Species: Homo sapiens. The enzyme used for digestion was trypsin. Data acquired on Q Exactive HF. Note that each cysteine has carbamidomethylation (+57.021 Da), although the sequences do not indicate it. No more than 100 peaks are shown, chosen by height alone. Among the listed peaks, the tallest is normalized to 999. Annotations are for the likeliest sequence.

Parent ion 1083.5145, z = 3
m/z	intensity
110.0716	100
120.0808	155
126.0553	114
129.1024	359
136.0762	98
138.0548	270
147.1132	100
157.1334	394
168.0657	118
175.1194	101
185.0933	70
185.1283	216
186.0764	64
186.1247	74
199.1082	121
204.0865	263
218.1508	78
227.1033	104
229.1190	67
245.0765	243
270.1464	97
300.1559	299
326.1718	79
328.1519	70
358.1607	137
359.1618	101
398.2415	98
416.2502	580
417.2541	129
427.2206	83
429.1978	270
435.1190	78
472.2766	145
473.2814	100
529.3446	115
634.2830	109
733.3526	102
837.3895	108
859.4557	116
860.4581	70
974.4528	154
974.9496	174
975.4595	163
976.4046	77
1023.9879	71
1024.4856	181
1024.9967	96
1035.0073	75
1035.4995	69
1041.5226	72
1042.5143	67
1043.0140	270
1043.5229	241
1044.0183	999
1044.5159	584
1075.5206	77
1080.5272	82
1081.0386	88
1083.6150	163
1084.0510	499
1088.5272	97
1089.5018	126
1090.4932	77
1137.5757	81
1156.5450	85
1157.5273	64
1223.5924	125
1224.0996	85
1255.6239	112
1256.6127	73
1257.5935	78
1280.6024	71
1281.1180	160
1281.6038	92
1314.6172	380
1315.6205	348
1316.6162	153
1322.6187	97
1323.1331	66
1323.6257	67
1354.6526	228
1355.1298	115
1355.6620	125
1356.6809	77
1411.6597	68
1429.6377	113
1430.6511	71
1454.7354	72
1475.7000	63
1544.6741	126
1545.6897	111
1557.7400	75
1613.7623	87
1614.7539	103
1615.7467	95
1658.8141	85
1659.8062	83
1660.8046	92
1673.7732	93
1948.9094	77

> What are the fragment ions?
416.25 = y_4; 157.13 = a_2; 1314.62 = y_12; 129.10 = y_1-H2O; 1315.62 = y_12 M+1; 300.16 = b_3; 429.20 = b_4; 185.13 = b_2; 974.95 = y_17++ M+1; 975.46 = y_17++ M+2; 120.08 = immonium F; 974.45 = y_17++; 1316.62 = y_12 M+2; 358.16 = internal LDE; 417.25 = y_4 M+1; 1544.67 = y_14; 859.46 = y_8; 1429.64 = y_13; 1545.69 = y_14 M+1; 147.11 = y_1; 398.24 = y_4-H2O; 270.15 = internal PTA; 1088.53 = y_10; 427.22 = internal SELP; 1080.53 = y_19++; 435.12 = internal M(+15.99)DGD; 218.15 = y_2; 976.40 = b_9; 1430.65 = y_13 M+1; 1280.60 = y_23++; 1023.99 = y_18++; 860.46 = y_8 M+1

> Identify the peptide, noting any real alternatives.
- ALDELM(+15.99)DGDIIVFQKDDPENDNSELPTAK (prob. 99%)

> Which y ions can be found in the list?
y1, y2, y4, y8, y10, y12, y13, y14, y17, y18, y19 and y23.